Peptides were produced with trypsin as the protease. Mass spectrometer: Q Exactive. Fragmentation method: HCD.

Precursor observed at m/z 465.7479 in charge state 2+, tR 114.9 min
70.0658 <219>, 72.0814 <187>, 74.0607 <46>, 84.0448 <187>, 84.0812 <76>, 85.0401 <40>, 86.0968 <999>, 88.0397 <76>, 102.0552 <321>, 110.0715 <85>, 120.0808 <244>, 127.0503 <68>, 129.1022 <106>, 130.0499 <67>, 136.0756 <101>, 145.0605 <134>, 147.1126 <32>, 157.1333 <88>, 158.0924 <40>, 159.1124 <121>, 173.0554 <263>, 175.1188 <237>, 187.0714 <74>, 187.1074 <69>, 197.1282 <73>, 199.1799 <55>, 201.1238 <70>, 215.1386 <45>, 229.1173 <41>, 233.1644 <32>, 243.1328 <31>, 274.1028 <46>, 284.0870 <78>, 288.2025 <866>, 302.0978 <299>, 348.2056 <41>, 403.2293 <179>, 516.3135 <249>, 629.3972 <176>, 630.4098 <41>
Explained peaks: -
Likeliest peptide: unassigned
Measured neutral mass: 929.481 Da